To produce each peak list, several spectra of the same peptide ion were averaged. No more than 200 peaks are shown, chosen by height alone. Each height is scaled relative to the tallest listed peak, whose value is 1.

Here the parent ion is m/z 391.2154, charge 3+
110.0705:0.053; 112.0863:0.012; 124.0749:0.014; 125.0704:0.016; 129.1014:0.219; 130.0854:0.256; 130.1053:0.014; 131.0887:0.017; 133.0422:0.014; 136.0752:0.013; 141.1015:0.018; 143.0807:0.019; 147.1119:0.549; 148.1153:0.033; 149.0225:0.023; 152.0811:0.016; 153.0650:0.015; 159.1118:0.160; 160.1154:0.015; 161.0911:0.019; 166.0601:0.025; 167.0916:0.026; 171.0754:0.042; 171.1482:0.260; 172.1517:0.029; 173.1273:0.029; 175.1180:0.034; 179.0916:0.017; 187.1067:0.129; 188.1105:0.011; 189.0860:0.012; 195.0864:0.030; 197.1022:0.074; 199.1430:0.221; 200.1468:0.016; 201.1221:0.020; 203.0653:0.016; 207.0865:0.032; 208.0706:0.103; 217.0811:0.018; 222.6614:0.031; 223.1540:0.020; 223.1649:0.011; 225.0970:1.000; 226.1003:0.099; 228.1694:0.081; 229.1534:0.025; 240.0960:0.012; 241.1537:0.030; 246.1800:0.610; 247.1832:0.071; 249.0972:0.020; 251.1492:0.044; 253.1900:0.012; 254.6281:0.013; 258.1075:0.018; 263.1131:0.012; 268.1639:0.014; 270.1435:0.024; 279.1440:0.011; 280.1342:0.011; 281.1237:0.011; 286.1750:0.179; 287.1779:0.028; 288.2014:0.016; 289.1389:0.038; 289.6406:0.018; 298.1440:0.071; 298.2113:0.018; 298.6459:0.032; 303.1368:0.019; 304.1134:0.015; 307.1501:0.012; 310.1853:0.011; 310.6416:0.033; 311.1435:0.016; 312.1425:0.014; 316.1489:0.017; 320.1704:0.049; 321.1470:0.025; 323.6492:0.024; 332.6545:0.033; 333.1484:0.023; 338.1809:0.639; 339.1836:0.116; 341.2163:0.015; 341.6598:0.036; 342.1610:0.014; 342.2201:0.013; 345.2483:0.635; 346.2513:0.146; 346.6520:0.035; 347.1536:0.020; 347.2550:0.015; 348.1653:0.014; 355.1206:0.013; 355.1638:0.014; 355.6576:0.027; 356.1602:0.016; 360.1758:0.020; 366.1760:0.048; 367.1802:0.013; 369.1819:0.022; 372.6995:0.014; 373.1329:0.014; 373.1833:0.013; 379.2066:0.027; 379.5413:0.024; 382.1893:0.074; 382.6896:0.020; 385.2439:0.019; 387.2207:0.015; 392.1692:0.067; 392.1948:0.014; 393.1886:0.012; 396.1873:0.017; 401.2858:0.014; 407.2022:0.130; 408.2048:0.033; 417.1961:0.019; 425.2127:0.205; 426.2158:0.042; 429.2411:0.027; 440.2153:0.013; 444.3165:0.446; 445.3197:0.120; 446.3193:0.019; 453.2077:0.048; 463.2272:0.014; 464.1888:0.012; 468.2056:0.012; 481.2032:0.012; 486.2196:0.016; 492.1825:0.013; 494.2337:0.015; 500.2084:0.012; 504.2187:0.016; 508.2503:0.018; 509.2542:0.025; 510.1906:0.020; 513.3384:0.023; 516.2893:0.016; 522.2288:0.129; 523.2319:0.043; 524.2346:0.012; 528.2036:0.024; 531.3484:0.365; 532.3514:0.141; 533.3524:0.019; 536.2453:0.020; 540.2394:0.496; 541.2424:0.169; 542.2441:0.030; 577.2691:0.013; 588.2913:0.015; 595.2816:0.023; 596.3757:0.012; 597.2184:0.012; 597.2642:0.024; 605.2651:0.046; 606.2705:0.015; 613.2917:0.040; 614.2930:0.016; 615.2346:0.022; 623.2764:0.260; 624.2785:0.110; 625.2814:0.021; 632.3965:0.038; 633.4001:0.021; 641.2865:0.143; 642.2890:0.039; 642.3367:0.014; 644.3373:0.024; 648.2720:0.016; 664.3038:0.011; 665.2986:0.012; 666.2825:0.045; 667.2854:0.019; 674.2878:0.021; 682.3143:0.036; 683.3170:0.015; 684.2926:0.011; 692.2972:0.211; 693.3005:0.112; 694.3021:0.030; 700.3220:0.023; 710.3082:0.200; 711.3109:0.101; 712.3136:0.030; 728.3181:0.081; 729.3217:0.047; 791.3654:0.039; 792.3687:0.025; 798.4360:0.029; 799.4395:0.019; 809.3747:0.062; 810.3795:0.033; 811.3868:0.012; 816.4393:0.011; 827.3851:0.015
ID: SHISDTSVVVK
Certainty: 99%
Also possible: nothing close
Share of listed intensity explained: 80%
Bond coverage: 9 of 10
Fragment matches: [(110.0705, "imm H"), (129.1014, "y1-H2O"), (130.0854, "y1-NH3"), (130.1053, "y1-H2O 13C"), (131.0887, "y1-NH3 13C"), (147.1119, "y1"), (148.1153, "y1 13C"), (159.1118, "int. SV-CO"), (160.1154, "int. SV-CO 13C"), (161.0911, "int. TS-CO"), (171.0754, "int. TS-H2O"), (171.1482, "int. VV-CO"), (172.1517, "int. VV-CO 13C"), (173.1273, "y3++"), (187.1067, "int. SV"), (188.1105, "int. SV 13C"), (189.0860, "int. TS"), (197.1022, "a2"), (199.1430, "int. VV"), (200.1468, "int. VV 13C"), (201.1221, "int. IS"), (203.0653, "int. SD"), (207.0865, "b2-H2O"), (217.0811, "int. DT"), (222.6614, "y4++"), (223.1540, "int. HI-CO"), (223.1649, "y4++ 13C"), (225.0970, "b2"), (226.1003, "b2 13C"), (228.1694, "y2-H2O"), (229.1534, "y2-NH3"), (246.1800, "y2"), (247.1832, "y2 13C"), (251.1492, "int. HI"), (268.1639, "int. SVV-H2O"), (286.1750, "int. SVV"), (287.1779, "int. SVV 13C"), (298.1440, "int. ISD-H2O"), (298.2113, "int. VVV"), (304.1134, "int. SDT"), (310.1853, "a3"), (312.1425, "b6-H2O++"), (316.1489, "int. ISD"), (320.1704, "b3-H2O"), (321.1470, "b6++"), (338.1809, "b3"), (339.1836, "b3 13C"), (345.2483, "y3"), (346.2513, "y3 13C"), (347.2550, "y3 13C2"), (355.6576, "b7-H2O++"), (356.1602, "b7-H2O++ 13C"), (385.2439, "int. SVVV"), (387.2207, "int. TSVV"), (407.2022, "b4-H2O"), (408.2048, "b4-H2O 13C"), (417.1961, "int. ISDT"), (425.2127, "b4"), (426.2158, "b4 13C"), (444.3165, "y4"), (445.3197, "y4 13C"), (446.3193, "y4 13C2"), (453.2077, "int. HISD"), (513.3384, "y5-H2O"), (522.2288, "b5-H2O"), (523.2319, "b5-H2O 13C"), (524.2346, "b5-H2O 13C2"), (531.3484, "y5"), (532.3514, "y5 13C"), (533.3524, "y5 13C2"), (540.2394, "b5"), (541.2424, "b5 13C"), (542.2441, "b5 13C2"), (613.2917, "a6"), (614.2930, "a6 13C"), (623.2764, "b6-H2O"), (624.2785, "b6-H2O 13C"), (625.2814, "b6-H2O 13C2"), (632.3965, "y6"), (633.4001, "y6 13C"), (641.2865, "b6"), (642.2890, "b6 13C"), (700.3220, "a7"), (710.3082, "b7-H2O"), (711.3109, "b7-H2O 13C"), (712.3136, "b7-H2O 13C2"), (728.3181, "b7"), (729.3217, "b7 13C"), (809.3747, "b8-H2O"), (810.3795, "b8-H2O 13C"), (811.3868, "b8-H2O 13C2"), (816.4393, "y8-H2O"), (827.3851, "b8")]

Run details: The analysed material came from Homo sapiens. MS2 fragmentation method: HCD.